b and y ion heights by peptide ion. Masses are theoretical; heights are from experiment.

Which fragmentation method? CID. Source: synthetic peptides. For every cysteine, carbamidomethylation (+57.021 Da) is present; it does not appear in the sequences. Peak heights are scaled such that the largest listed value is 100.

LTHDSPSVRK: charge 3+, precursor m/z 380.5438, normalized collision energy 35
147.113 / 5.3 y1, 152.111 / 3.5 y2^2, 215.139 / 12.3 b2, 277.632 / 5.3 b5^2, 293.687 / 7.0 y5^2,
303.214 / 8.8 y2, 326.158 / 3.5 b6^2, 337.203 / 31.6 y6^2, 352.198 / 7.0 b3, 369.674 / 24.6 b7^2,
394.717 / 8.8 y7^2, 402.282 / 5.3 y3, 419.209 / 1.8 b8^2, 463.246 / 100.0 y8^2, 467.225 / 10.5 b4,
489.314 / 8.8 y4, 497.259 / 12.3 b9^2, 513.770 / 33.3 y9^2, 554.257 / 3.5 b5, 586.367 / 3.5 y5,
673.399 / 3.5 y6

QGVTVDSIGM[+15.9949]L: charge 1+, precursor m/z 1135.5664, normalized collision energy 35
336.159 / 2.1 y3, 449.243 / 35.8 y4, 485.272 / 6.3 b5, 536.275 / 31.6 y5, 600.299 / 28.4 b6,
651.302 / 100.0 y6, 687.331 / 5.3 b7, 750.370 / 10.5 y7, 800.415 / 31.6 b8, 851.418 / 43.2 y8,
857.436 / 6.3 b9, 950.486 / 2.1 y9, 1004.472 / 53.7 b10, 1007.508 / 3.2 y10

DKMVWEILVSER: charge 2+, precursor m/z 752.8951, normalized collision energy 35
244.129 / 3.0 b2, 304.162 / 2.0 y2, 375.170 / 12.0 b3, 391.194 / 15.0 y3, 474.238 / 22.0 b4,
490.262 / 19.0 y4, 557.802 / 1.0 b9^2, 565.814 / 1.0 y9^2, 601.318 / 2.0 b10^2, 603.346 / 24.0 y5,
631.334 / 3.0 y10^2, 660.317 / 16.0 b5, 695.382 / 37.0 y11^2, 716.430 / 29.0 y6, 789.360 / 9.0 b6,
845.473 / 41.0 y7, 902.444 / 15.0 b7, 1015.528 / 13.0 b8, 1031.552 / 100.0 y8, 1114.597 / 16.0 b9,
1130.620 / 41.0 y9, 1201.629 / 2.0 b10, 1261.661 / 27.0 y10, 1330.671 / 2.0 b11

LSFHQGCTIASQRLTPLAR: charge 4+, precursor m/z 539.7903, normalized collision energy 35
175.119 / 6.2 y1, 201.123 / 7.7 b2, 228.650 / 6.2 y4^2, 243.129 / 3.1 b4^2, 246.156 / 3.1 y2,
276.180 / 1.5 y7^3, 307.158 / 1.5 b5^2, 348.192 / 4.6 b3, 359.240 / 4.6 y3, 371.556 / 1.5 y10^3,
409.251 / 15.4 y11^3, 415.684 / 9.2 b7^2, 442.933 / 7.7 y12^3, 456.293 / 12.3 y4, 466.208 / 15.4 b8^2,
485.251 / 9.2 b4, 496.246 / 18.5 b13^3, 515.284 / 6.2 y14^3, 521.312 / 72.3 y9^2, 522.750 / 63.1 b9^2,
533.940 / 4.6 b14^3, 556.830 / 100.0 y10^2, 557.341 / 96.9 y5, 558.269 / 12.3 b10^2, 567.623 / 6.2 b15^3,
599.974 / 6.2 b16^3, 601.785 / 3.1 b11^2, 603.656 / 20.0 y16^3, 613.309 / 35.4 b5, 637.668 / 4.6 b17^3,
652.679 / 80.0 y17^3, 661.347 / 4.6 b18^3, 663.896 / 35.4 y12^2, 665.814 / 3.1 b12^2, 670.425 / 4.6 y6,
681.690 / 60.0 y18^3, 743.865 / 4.6 b13^2, 743.912 / 4.6 y13^2, 772.422 / 4.6 y14^2, 800.407 / 1.5 b14^2,
830.361 / 4.6 b7, 836.452 / 6.2 y15^2, 850.930 / 6.2 b15^2, 931.409 / 9.2 b8, 1044.493 / 1.5 b9

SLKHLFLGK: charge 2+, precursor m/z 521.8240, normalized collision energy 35
201.123 / 6.0 b2, 204.134 / 11.0 y2, 232.647 / 2.0 y4^2, 317.218 / 10.0 y3, 329.218 / 5.0 b3,
357.719 / 9.0 y6^2, 420.261 / 6.0 b7^2, 421.766 / 57.0 y7^2, 448.771 / 22.0 b8^2, 464.287 / 26.0 y4,
466.277 / 5.0 b4, 478.308 / 18.0 y8^2, 577.371 / 24.0 y5, 579.361 / 17.0 b5, 714.430 / 100.0 y6,
726.430 / 11.0 b6, 839.514 / 24.0 b7, 842.525 / 27.0 y7, 896.535 / 14.0 b8